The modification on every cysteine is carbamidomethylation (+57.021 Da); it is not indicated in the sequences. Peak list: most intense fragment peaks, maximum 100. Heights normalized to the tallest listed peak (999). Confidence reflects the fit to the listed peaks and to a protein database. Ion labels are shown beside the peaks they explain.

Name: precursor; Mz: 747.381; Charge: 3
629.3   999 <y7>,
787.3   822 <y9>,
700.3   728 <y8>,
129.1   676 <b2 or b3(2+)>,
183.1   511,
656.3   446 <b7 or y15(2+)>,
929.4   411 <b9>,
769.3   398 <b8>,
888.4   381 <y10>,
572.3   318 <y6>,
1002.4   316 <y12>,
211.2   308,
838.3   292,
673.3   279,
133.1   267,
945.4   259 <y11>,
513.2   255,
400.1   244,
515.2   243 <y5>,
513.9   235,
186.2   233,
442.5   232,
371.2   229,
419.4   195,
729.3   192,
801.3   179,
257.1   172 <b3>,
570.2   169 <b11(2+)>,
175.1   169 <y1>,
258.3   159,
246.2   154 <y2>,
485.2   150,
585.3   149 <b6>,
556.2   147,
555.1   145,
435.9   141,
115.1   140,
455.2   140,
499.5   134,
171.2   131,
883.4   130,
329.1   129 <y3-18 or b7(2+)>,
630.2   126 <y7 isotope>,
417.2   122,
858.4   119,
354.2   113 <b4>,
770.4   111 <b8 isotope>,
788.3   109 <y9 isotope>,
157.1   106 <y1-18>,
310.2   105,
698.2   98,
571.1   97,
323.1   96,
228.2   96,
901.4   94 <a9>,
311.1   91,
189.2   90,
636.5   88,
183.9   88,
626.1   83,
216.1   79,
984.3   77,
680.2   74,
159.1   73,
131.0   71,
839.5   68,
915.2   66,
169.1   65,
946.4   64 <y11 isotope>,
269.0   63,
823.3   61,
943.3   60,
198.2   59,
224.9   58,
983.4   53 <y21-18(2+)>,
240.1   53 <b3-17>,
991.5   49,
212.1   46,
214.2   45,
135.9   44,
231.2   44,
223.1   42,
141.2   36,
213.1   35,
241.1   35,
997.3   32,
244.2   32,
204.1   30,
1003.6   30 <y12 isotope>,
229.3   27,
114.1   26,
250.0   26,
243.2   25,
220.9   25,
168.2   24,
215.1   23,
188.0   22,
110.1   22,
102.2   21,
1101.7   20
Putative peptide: AGKPACALCPLVGGTSAGGPATAR [99%]
PTMs: only the fixed ones; Elemental formula: C93H158N30O30S2; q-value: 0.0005; Precursor neutral mass: 2239.121 Da; Order not shown by the fragments: A1-K3, A5-C6, A7-L8, P10-L11, P20-T22

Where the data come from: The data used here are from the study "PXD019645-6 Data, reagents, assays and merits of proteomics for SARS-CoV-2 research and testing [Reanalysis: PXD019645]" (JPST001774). Digestion enzyme: trypsin. Instrument: Orbitrap Fusion Lumos. Fragment tolerance: 0.5 m/z.